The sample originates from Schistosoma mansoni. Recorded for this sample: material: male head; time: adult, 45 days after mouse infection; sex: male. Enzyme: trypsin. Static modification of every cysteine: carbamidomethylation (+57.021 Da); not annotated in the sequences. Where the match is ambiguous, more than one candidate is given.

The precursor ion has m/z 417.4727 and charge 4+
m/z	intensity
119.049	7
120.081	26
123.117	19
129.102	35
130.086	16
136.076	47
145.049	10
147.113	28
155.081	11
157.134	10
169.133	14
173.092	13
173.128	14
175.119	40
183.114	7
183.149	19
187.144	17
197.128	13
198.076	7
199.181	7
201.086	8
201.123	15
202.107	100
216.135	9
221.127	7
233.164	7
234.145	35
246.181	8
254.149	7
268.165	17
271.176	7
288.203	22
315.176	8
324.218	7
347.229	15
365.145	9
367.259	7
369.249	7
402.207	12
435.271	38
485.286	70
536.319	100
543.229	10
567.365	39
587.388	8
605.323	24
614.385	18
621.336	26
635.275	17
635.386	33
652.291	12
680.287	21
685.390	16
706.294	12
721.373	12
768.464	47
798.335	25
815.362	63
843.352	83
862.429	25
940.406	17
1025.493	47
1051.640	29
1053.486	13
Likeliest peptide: YGAHNYHPLPVALSK 0.99
Modified residues: none | Molecular formula: C78H115N21O20 | Calculated mass: 1665.8627 Da | Mass error: -0.6 ppm | Share of listed intensity explained: 33% | Bond coverage: 8 of 14 | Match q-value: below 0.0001 | Precursor neutral mass: 1665.862 Da | Stretches of unproven order: Y1-N5, P10-A12
Peaks accounted for: y1-H2O (129.102) | y1-NH3 (130.086) | Imm-Y (136.076) | y1 (147.113) | y4-NH3++ (201.123) | y2-H2O (216.135) | y2 (234.145) | internal-PVA (268.165) | y3 (347.229) | b5 (543.229) | y6 (614.385) | b6 (706.294) | a7 (815.362) | b7 (843.352) | b8 (940.406) | a9 (1025.493) | b9 (1053.486)